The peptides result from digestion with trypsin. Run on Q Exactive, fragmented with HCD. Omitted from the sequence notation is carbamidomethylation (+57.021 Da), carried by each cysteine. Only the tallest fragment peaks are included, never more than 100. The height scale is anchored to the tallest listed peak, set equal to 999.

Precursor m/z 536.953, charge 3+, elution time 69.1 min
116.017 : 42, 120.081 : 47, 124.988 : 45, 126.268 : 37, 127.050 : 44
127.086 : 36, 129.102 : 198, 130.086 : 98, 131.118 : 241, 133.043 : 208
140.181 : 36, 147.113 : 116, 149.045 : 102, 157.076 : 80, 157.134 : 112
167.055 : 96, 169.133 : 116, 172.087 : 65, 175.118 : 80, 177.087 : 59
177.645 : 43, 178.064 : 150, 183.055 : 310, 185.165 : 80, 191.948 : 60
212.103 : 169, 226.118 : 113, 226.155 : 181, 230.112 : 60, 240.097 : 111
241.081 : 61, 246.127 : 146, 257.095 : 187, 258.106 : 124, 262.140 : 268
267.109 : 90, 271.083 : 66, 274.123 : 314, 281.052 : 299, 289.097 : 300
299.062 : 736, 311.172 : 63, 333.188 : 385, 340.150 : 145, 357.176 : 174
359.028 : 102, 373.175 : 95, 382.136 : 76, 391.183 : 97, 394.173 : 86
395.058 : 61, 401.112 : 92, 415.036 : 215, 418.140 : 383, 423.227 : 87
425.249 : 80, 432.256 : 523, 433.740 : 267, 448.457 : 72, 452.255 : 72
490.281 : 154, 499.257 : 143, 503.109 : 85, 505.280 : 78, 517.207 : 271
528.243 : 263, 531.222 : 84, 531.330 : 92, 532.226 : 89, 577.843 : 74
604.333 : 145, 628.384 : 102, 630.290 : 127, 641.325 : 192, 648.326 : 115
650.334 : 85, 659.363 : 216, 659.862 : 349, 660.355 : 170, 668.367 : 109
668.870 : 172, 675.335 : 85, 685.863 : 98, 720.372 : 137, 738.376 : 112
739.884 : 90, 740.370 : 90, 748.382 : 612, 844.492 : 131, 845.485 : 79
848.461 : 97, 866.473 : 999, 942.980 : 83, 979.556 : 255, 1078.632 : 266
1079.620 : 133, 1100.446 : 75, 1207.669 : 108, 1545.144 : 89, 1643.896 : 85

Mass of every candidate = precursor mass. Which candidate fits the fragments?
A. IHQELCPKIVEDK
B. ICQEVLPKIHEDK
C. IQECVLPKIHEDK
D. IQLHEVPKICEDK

Answer: B
Number of matched b and y ions: 5 for A, 17 for B, 13 for C and 5 for D.

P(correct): 99%
What each peak is: 866.47 y7+; 748.38 y12++; 418.14 int CQE; 659.86 y11-H2O++ iso1; 274.12 b2+; 517.21 int CQEV; 262.14 y2+; 433.74 y7++; 1078.63 y9+; 528.24 y4+; 979.56 y8+; 659.36 y11-H2O++; 133.04 imm(C(cam)); 129.10 y1-H2O+; 641.33 y5+; 357.18 int QEV; 668.87 y11++ iso1; 490.28 y8++; 246.13 a2+; 604.33 y10++; 499.26 y12+++; 720.37 int PKIHED; 630.29 b5+; 147.11 y1+; 668.37 y11++; 1207.67 y10+; 130.09 y1-NH3+; 848.46 y7-H2O+; 391.18 y3+; 373.18 y3-H2O+; 531.22 b4+; 382.14 int HED